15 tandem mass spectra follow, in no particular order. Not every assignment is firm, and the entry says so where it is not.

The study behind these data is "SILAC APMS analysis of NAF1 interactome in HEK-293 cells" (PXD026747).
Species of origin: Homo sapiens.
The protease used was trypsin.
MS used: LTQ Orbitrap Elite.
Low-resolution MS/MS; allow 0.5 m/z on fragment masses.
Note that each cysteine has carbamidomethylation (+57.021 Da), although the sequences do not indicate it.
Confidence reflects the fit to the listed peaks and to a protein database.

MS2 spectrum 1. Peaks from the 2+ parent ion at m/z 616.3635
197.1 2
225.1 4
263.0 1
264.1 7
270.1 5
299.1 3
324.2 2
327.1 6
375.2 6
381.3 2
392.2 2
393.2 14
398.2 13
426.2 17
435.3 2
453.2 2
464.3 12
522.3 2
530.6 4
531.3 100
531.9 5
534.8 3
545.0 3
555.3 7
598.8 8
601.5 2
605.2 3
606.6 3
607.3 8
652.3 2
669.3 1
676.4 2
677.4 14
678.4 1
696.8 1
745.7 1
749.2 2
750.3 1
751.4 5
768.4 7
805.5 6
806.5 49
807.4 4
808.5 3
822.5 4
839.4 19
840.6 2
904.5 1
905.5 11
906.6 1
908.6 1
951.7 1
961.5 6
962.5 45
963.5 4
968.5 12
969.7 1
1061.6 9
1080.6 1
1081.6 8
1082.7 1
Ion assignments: 264.1 -> y2; 393.2 -> y3; 464.3 -> y4; 677.4 -> y6; 806.5 -> y7; 905.5 -> y8; 453.2 -> y8^2; 962.5 -> y9; 1061.6 -> y10; 531.3 -> y10^2; 270.1 -> b3; 327.1 -> b4; 426.2 -> b5; 555.3 -> b6; 768.4 -> b8; 839.4 -> b9; 968.5 -> b10; 1081.6 -> b11; 375.2 -> y3-18; 751.4 -> b8-17; 822.5 -> b9-17; 299.1 -> a4; 398.2 -> a5; 607.3 -> precursor-18^2; 678.4 -> y6 13C; 807.4 -> y7 13C; 840.6 -> b9 13C; 906.6 -> y8 13C; 963.5 -> y9 13C; 1082.7 -> b11 13C
Match: GIVGVENVAELK(+4) (almost certain, 99%)
PTMs: a SILAC label on K12; Protein match: Glycogen phosphorylase, liver form (PYGL, P06737); Location: 18-29; Species: Homo sapiens; Observed mass: 1230.712 Da

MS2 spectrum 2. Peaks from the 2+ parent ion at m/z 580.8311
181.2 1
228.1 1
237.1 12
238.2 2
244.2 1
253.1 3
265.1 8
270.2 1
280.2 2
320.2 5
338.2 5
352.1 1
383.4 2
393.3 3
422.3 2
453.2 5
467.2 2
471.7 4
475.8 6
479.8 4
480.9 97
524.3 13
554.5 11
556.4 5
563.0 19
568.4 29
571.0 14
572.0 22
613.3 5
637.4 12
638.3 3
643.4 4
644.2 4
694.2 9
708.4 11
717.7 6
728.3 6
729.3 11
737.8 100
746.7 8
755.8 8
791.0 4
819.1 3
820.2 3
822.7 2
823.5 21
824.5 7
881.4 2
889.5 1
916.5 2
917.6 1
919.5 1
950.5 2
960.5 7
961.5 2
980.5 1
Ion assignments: 280.2 -> y2; 393.3 -> y3; 637.4 -> y5; 708.4 -> y6; 823.5 -> y7; 960.5 -> y8; 480.9 -> y8^2; 338.2 -> b3; 453.2 -> b4; 881.4 -> b8; 980.5 -> b9; 320.2 -> b3-18; 524.3 -> y4 or b5; 572.0 -> precursor-18^2; 638.3 -> y5 13C; 824.5 -> y7 13C; 961.5 -> y8 13C
Match: SLHDAIMIVR(+6) (almost certain, 99%)
PTMs: a heavy SILAC label on R10; Protein match: T-complex protein 1 subunit eta (CCT7, Q99832); Location: 388-397; Species: Homo sapiens; Observed mass: 1159.648 Da

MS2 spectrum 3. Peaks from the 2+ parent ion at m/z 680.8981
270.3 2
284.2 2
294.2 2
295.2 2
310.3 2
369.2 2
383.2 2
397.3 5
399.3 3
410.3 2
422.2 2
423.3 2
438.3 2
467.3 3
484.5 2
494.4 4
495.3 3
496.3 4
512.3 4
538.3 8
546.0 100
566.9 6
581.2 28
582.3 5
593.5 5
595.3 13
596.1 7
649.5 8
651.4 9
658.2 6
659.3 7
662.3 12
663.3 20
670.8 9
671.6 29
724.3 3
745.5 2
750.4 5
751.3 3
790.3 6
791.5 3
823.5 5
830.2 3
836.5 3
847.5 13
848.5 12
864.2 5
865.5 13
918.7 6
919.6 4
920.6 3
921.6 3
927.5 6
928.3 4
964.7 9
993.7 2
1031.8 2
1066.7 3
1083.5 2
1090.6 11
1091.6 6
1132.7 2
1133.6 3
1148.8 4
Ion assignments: 295.2 -> y2; 423.3 -> y3; 538.3 -> y4; 651.4 -> y5; 750.4 -> y6; 865.5 -> y7; 964.7 -> y8; 1148.8 -> y10; 397.3 -> b4; 496.3 -> b5; 823.5 -> b8; 1066.7 -> b10; 847.5 -> y7-18; 671.6 -> precursor-18^2; 751.3 -> y6 13C
Match: LVAIVDVIDQNR(+6) (almost certain, 99%)
PTMs: a heavy SILAC label on R12; Protein match: Large ribosomal subunit protein eL14 (RPL14, P50914); Location: 24-35; Species: Homo sapiens; Observed mass: 1359.782 Da

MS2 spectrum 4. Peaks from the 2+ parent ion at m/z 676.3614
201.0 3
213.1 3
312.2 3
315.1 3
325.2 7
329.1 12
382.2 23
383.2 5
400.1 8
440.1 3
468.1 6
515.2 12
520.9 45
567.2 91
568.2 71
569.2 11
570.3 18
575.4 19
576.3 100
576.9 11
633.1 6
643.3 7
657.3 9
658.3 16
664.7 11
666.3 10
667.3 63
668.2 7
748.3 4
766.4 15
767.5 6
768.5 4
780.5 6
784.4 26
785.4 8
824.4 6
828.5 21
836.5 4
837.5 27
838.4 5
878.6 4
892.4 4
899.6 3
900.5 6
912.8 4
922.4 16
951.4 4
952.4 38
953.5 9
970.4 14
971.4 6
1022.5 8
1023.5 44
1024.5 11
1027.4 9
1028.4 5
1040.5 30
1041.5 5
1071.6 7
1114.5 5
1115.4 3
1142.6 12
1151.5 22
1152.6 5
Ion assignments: 325.2 -> y3; 780.5 -> y7; 837.5 -> y8; 952.4 -> y9; 1023.5 -> y10; 1151.5 -> y11; 576.3 -> y11^2; 201.0 -> b2; 329.1 -> b3; 400.1 -> b4; 515.2 -> b5; 784.4 -> b8; 970.4 -> b9; 1027.4 -> b10; 1114.5 -> b11; 567.2 -> y11-18^2; 312.2 -> b3-17; 766.4 -> b8-18; 657.3 -> a7; 382.2 -> y4 or b4-18; 785.4 -> b8 13C; 838.4 -> y8 13C; 953.5 -> y9 13C; 971.4 -> b9 13C; 1024.5 -> y10 13C; 1028.4 -> b10 13C; 1115.4 -> b11 13C; 1152.6 -> y11 13C
Match: SIQADGLVWGSSK(+4) (almost certain, 99%)
PTMs: a SILAC label on K13; Protein match: Elongation factor 1-beta (EEF1B2, P24534); Location: 164-176; Species: Homo sapiens; Observed mass: 1350.708 Da

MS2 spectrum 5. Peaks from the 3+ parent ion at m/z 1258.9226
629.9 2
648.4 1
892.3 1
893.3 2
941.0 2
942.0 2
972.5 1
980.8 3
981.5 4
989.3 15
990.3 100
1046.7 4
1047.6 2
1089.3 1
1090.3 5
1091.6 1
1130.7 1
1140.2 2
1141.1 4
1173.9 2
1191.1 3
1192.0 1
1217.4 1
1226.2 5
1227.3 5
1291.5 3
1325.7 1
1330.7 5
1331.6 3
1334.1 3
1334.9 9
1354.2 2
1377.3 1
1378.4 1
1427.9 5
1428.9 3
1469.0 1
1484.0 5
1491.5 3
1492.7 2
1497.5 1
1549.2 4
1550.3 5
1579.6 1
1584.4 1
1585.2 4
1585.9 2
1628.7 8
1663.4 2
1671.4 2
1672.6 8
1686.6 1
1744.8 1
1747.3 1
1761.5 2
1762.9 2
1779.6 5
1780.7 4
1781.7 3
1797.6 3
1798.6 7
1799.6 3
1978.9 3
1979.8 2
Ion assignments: 1330.7 -> y14; 941.0 -> y19^2; 1226.2 -> y25^2; 1334.1 -> y27^2; 1491.5 -> y29^2; 1671.4 -> y33^2; 1797.6 -> b17; 989.3 -> y20^2 or y29-17^3; 1331.6 -> y14 13C
Match: SCSVSSADQWSEATTSLPPGMQHPASGPAEVLSSSPK(+4) (highly likely, 90%)
PTMs: a SILAC label on K37; Protein match: Arf-GAP with GTPase, ANK repeat and PH domain-containing protein 3 (AGAP3, Q96P47); Location: 496-532; Species: Homo sapiens; Observed mass: 3773.746 Da

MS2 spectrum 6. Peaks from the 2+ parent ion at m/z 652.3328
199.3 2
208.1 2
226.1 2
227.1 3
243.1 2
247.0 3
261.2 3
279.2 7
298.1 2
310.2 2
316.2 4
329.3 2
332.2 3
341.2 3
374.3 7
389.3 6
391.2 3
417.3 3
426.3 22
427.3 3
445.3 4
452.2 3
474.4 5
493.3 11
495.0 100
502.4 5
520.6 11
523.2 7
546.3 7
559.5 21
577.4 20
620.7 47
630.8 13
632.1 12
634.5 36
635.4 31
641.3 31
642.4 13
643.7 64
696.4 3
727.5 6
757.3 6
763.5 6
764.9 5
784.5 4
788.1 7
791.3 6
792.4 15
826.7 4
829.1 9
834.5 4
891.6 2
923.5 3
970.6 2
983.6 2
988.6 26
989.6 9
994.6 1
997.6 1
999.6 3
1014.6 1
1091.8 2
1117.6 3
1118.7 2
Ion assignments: 310.2 -> y2; 520.6 -> y4; 577.4 -> y5; 763.5 -> y7; 988.6 -> y9; 495.0 -> y9^2; 1117.6 -> y10; 316.2 -> b3; 727.5 -> b7; 784.5 -> b8; 994.6 -> b10; 502.4 -> y4-18; 970.6 -> y9-18; 298.1 -> b3-18; 523.2 -> b5-18; 559.5 -> y10^2 or y5-18; 643.7 -> precursor-18^2; 989.6 -> y9 13C; 1118.7 -> y10 13C
Match: SVEPQDAGPLER(+6) (almost certain, 99%)
PTMs: a heavy SILAC label on R12; Protein match: Opioid growth factor receptor (OGFR, Q9NZT2); Location: 349-360; Species: Homo sapiens; Observed mass: 1302.651 Da

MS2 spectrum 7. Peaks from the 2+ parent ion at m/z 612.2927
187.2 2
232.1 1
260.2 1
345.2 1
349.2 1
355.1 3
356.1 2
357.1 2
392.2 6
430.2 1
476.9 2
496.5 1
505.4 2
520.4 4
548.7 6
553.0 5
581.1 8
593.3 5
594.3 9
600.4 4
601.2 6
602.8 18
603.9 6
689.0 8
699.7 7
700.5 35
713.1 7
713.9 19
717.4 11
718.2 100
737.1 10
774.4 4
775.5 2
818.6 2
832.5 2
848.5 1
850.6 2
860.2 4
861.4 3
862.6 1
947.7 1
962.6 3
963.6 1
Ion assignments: 392.2 -> y3; 520.4 -> y4; 832.5 -> b7; 602.8 -> precursor-18^2
Match: M(ox)EEANIQPNR(+6) (about even, 50%)
Observed mass: 1222.571 Da

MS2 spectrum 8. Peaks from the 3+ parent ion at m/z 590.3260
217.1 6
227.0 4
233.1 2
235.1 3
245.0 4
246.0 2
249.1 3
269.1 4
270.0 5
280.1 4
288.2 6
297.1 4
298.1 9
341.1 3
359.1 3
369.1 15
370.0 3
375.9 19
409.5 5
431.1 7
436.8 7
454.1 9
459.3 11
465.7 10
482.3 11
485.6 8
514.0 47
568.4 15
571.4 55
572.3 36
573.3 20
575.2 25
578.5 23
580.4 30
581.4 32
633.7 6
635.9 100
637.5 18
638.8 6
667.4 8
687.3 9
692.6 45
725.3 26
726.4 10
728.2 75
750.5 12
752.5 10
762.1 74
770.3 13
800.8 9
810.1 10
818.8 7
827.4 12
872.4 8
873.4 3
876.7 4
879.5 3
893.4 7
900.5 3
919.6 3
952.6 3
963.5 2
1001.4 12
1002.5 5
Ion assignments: 580.4 -> y5; 637.5 -> y6; 750.5 -> y7; 375.9 -> y7^2; 879.5 -> y8; 514.0 -> y9^2; 571.4 -> y10^2; 635.9 -> y11^2; 692.6 -> y12^2; 728.2 -> y13^2; 810.1 -> b14^2; 297.1 -> b2-18; 298.1 -> b2-17; 369.1 -> b3-17; 482.3 -> b4-17; 872.4 -> b7-18; 1001.4 -> b8-18; 667.4 -> b11-18^2; 725.3 -> b6-18 or b12^2; 370.0 -> b3-17 13C
Match: QWALEDFEIGR(+6)PLGK(+4) (almost certain, 99%)
PTMs: a heavy SILAC label on R11 and a SILAC label on K15; Protein match: Aurora kinase A (AURKA, O14965); Location: 127-141; Species: Homo sapiens; Observed mass: 1767.956 Da

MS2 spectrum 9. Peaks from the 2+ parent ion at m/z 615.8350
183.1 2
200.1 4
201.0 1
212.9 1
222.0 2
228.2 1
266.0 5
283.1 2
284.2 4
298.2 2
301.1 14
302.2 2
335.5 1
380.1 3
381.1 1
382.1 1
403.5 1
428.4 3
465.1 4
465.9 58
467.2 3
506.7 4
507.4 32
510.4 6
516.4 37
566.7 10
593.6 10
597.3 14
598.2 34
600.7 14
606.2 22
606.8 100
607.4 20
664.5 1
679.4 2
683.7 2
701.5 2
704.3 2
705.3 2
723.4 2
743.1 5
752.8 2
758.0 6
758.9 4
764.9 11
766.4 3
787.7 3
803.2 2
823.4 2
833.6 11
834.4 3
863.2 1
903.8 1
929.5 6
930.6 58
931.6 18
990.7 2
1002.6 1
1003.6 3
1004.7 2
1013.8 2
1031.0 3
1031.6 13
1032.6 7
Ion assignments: 833.6 -> y9; 930.6 -> y10; 465.9 -> y10^2; 1031.6 -> y11; 516.4 -> y11^2; 200.1 -> b2; 301.1 -> b3; 507.4 -> y11-18^2; 284.2 -> b3-17; 380.1 -> b4-18; 606.8 -> precursor-18^2; 834.4 -> y9 13C; 931.6 -> y10 13C; 1032.6 -> y11 13C
Match: AQTPPGPSLSGSK(+4) (more likely than not, 80%)
Observed mass: 1229.655 Da

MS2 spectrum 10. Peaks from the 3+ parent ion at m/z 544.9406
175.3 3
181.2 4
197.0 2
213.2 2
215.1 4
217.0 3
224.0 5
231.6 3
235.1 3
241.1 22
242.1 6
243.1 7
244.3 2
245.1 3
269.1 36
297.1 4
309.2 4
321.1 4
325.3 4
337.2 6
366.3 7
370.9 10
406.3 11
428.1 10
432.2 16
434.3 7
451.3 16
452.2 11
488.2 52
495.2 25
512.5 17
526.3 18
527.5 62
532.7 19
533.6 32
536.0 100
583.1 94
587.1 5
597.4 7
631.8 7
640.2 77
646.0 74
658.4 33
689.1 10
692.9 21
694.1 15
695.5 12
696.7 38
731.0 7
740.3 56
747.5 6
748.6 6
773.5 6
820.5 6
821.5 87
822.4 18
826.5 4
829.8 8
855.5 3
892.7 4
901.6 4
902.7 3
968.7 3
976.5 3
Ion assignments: 181.2 -> y1; 325.3 -> y3; 740.3 -> y6; 370.9 -> y6^2; 855.5 -> y7; 428.1 -> y7^2; 583.1 -> y10^2; 640.2 -> y11^2; 696.7 -> y12^2; 224.0 -> b3-18; 337.2 -> b4-18; 451.3 -> b5-18; 646.0 -> b12-18^2
Match: GPSLNPVLDYDHGSR(+6) (almost certain, 99%)
PTMs: a heavy SILAC label on R15; Protein match: Matrin-3 (MATR3, P43243); Location: 193-207; Species: Homo sapiens; Observed mass: 1631.800 Da

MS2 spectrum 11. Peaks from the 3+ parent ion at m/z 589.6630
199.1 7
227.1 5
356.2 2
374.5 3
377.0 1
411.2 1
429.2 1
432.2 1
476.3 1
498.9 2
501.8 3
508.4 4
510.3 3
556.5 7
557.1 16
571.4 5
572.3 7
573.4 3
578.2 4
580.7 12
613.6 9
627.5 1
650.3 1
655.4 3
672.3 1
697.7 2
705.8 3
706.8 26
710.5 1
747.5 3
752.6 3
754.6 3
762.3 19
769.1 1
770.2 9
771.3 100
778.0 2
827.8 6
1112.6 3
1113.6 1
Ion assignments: 1112.6 -> y10; 557.1 -> y10^2; 613.6 -> y11^2; 706.8 -> y12^2; 771.3 -> y13^2; 827.8 -> y14^2; 227.1 -> b2; 356.2 -> b3; 655.4 -> b5; 752.6 -> b6; 199.1 -> a2; 762.3 -> y13-18^2 or y13-17^2; 1113.6 -> y10 13C
Match: LIEWLPQNDLLGHSK(+4) (almost certain, 99%)
PTMs: a SILAC label on K15; Protein match: 2-hydroxyacylsphingosine 1-beta-galactosyltransferase (UGT8, Q16880); Location: 337-351; Species: Homo sapiens; Observed mass: 1765.967 Da

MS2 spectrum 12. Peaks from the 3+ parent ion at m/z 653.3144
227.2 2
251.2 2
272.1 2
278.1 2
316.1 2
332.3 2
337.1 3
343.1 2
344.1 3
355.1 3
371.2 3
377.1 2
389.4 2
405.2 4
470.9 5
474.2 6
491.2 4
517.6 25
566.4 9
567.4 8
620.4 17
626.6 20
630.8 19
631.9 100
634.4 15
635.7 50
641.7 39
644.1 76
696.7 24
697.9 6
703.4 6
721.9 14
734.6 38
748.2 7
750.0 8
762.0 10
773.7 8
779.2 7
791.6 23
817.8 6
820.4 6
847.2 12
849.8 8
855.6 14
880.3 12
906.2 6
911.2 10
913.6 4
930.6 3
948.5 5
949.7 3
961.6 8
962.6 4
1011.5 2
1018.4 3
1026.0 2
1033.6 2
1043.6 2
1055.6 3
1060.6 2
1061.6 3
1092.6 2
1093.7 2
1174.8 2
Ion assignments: 405.2 -> y3; 703.4 -> y6; 930.6 -> y8; 734.6 -> y12^2; 791.6 -> y13^2; 855.6 -> y14^2; 906.2 -> y15^2; 377.1 -> b3; 491.2 -> b4; 474.2 -> b4-17; 880.3 -> b15-18^2; 847.2 -> b7-18 or y14-17^2
Match: M(ox)TQNPNYYNLQGISHR(+6) (almost certain, 99%)
PTMs: oxidation on M1 and a heavy SILAC label on R16; Protein match: U5 small nuclear ribonucleoprotein 200 kDa helicase (SNRNP200, O75643); Location: 1764-1779; Species: Homo sapiens; Observed mass: 1956.921 Da

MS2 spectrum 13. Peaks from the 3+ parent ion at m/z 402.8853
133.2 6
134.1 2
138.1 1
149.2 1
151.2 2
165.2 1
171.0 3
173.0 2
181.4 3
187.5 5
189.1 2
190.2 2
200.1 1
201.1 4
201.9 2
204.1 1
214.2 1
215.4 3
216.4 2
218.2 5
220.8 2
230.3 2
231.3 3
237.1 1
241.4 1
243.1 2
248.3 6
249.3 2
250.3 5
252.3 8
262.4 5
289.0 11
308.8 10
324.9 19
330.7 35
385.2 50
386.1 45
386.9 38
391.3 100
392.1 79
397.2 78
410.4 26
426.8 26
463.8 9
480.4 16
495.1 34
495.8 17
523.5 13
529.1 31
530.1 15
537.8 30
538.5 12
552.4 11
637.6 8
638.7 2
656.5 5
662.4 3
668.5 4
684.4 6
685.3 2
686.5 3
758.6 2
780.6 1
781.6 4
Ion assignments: 151.2 -> y1; 248.3 -> y2; 410.4 -> y3; 523.5 -> y4; 262.4 -> y4^2; 637.6 -> y5; 426.8 -> y7^2; 495.1 -> y8^2; 330.7 -> y8^3; 218.2 -> b2; 684.4 -> b6; 480.4 -> b8^2; 529.1 -> b9^2; 230.3 -> y2-18; 231.3 -> y2-17; 397.2 -> precursor-18^3; 638.7 -> y5 13C; 685.3 -> b6 13C
Match: CGHTNNLR(+6)PK(+4) (almost certain, 99%)
PTMs: a heavy SILAC label on R8 and a SILAC label on K10; Protein match: Ubiquitin-ribosomal protein eL40 fusion protein (UBA52, P62987); Location: 115-124; Species: Homo sapiens; Observed mass: 1205.634 Da

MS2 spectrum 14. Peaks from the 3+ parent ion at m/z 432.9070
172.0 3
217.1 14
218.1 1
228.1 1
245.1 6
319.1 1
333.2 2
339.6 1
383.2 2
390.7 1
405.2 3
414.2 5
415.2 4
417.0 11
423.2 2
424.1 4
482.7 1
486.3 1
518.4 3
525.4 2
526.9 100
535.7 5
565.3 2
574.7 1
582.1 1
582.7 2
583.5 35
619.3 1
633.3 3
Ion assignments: 565.3 -> y4; 526.9 -> y9^2; 583.5 -> y10^2; 245.1 -> b2; 217.1 -> a2
Match: MIGGLFIYNHK(+4) (more likely than not, 80%)
Observed mass: 1295.699 Da

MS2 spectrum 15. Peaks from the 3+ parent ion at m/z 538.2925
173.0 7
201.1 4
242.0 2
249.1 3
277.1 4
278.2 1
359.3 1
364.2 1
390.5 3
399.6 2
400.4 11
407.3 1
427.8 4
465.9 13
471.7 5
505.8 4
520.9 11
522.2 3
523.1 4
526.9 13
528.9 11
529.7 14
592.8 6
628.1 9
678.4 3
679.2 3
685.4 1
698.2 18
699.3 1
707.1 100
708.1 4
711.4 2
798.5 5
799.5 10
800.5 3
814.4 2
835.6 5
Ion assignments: 628.1 -> y12^2; 707.1 -> y14^2; 471.7 -> y14^3; 201.1 -> b2; 698.2 -> y14-18^2; 173.0 -> a2; 465.9 -> y14-18^3 or y14-17^3
Match: SIGTANR(+6)PMGAGEALR(+6) (more likely than not, 70%)
Observed mass: 1611.856 Da